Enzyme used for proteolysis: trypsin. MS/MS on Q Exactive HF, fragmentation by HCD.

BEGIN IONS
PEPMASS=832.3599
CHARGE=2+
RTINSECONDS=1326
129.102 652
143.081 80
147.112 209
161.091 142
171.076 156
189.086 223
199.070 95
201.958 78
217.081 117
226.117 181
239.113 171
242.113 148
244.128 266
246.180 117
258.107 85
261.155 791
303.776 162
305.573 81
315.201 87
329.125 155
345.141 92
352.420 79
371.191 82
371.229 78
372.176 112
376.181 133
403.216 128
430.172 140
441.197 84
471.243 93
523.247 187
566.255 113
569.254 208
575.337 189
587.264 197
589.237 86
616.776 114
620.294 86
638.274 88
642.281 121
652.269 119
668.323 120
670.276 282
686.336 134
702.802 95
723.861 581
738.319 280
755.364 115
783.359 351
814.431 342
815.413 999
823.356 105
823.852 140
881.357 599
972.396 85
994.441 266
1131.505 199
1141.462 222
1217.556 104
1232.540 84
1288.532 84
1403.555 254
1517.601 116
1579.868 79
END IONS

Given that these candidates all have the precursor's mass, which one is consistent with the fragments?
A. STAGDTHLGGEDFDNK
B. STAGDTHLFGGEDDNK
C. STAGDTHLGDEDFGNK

The answer is A, STAGDTHLGGEDFDNK.

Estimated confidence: 0.99
Peak assignments: 147.112 = y1+ | 261.155 = y2+ | 376.181 = y3+ | 523.247 = y4+ | 638.274 = y5+ | 881.357 = y8+ | 994.441 = y9+ | 1131.505 = y10+ | 566.255 = y10++ | 1232.540 = y11+ | 616.776 = y11++ | 702.802 = y13++ | 738.319 = y14++ | 189.086 = b2+ | 670.276 = b7+ | 783.359 = b8+ | 1141.462 = b12+ | 1288.532 = b13+ | 1403.555 = b14+ | 1517.601 = b15+ | 129.102 = y1-H2O+ | 244.128 = y2-NH3+ | 171.076 = b2-H2O+ | 242.113 = b3-H2O+ | 652.269 = b7-H2O+ | 161.091 = a2+ | 642.281 = a7+ | 755.364 = a8+ | 823.356 = prec-H2O++ | 823.852 = prec-NH3++ | 199.070 = internal DT-H2O | 217.081 = internal DT | 239.113 = internal TH | 345.141 = internal TAGD